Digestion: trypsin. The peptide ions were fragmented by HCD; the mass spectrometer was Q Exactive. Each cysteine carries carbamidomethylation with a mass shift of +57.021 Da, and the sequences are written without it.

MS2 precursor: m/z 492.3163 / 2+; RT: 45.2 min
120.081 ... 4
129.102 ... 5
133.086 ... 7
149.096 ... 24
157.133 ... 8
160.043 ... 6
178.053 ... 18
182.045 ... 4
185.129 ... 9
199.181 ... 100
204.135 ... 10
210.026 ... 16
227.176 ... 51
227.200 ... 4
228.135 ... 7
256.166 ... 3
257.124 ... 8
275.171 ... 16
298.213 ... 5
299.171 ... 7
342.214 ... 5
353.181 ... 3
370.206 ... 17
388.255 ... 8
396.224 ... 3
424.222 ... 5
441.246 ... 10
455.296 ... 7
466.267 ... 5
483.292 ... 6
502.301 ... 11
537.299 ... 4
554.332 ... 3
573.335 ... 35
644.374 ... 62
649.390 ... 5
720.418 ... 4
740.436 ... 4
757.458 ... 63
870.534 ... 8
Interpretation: LLIAANLAGK (confidence 99%)
Formula: C45H82N12O12
Observed mass: 982.618 Da
Fragment assignments:
199.181  a_2
757.458  y_8
644.374  y_7
227.176  b_2
573.335  y_6
370.206  int. IAAN
275.171  y_3
502.301  y_5
204.135  y_2
185.129  int. IA
257.124  int. AAN
157.133  int. IA-CO
388.255  y_4
870.534  y_9
299.171  int. ANL
228.135  int. NL
129.102  y_1-H2O
298.213  int. LIA
740.436  y_8-NH3
256.166  int. IAA